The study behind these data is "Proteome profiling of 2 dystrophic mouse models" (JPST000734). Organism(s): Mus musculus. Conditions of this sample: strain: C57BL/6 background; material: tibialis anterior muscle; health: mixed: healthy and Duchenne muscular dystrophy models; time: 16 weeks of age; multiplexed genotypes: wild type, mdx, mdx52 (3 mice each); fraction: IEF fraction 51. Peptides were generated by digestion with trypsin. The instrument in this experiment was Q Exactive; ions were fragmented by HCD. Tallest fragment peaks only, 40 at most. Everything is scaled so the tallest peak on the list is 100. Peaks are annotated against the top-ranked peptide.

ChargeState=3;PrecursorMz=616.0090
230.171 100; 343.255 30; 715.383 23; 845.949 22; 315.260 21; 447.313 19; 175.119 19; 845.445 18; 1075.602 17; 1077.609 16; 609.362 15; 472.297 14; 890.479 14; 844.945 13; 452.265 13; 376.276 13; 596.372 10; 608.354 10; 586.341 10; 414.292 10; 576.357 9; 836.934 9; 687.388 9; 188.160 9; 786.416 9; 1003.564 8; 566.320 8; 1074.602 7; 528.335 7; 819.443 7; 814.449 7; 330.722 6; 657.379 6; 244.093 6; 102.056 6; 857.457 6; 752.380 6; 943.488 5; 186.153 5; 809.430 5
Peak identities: 175.119 -> y1 +R | 330.722 -> y3^2 +QK[TMT6plex] | 452.265 -> y5^2 +NE | 566.320 -> y7^2 +VE | 752.380 -> y10^2 +ENE | 343.255 -> b1 +[TMT6plex]-L | 472.297 -> b2 +E | 586.341 -> b3 +N | 715.383 -> b4 +E | 814.449 -> b5 +V | 943.488 -> b6 +E | 315.260 -> a1 | 687.388 -> a4 | 102.056 -> imm E | 230.171 -> intact tag
Interpretation: [TMT6plex]-LENEVENEQK[TMT6plex]R (prob. 99%)
Mods: a TMT 6/10/11-plex tag on the N-terminus and a TMT 6/10/11-plex tag on K10
Molecular formula: C72[13C]8H134N20[15N]2O27
Calculated monoisotopic mass: 1844.9998 Da
Precursor neutral mass: 1845.005 Da
Cleavage: one end was not made by the enzyme
Residues whose order the peaks leave open: N7-E8, Q9-K10